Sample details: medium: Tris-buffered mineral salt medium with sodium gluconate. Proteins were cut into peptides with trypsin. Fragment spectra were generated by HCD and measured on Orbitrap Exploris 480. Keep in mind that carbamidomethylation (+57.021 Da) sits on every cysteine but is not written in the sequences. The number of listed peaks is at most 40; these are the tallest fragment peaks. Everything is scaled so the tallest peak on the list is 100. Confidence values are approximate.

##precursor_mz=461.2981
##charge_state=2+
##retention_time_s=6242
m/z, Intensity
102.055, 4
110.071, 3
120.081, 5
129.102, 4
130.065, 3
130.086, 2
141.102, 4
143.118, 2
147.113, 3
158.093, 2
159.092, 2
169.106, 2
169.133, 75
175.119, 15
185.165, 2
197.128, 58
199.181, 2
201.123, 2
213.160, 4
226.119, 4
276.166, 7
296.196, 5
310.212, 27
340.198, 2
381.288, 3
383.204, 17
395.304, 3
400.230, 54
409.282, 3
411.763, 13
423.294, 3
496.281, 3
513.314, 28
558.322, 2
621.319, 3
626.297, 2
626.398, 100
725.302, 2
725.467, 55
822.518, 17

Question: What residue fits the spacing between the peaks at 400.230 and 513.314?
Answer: The gap amounts to 113.084; the matching residue is leucine or isoleucine (L/I) at residue mass 113.084.

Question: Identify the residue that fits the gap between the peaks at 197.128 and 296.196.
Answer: Taking the difference yields 99.068, in agreement with valine (V), residue mass 99.068.

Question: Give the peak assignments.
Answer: 175.119 y(1) | 400.230 y(3) | 513.314 y(4) | 626.398 y(5) | 725.467 y(6) | 822.518 y(7) | 411.763 y(7)++ | 197.128 b(2) | 296.196 b(3) | 409.282 b(4) | 158.093 y(1)-NH3 | 383.204 y(3)-NH3 | 169.133 a(2) | 381.288 a(4) | 185.165 int(VL-CO) | 213.160 int(VL) | 226.119 int(PQ) | 310.212 int(PVL) | 423.294 int(PVLI)

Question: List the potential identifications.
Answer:
1. VPVLIPQR (prob. 99%)

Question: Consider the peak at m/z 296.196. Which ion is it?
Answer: The identity of the m/z 296.196 peak is b(3): the first 3 residues (VPV), charge 1+.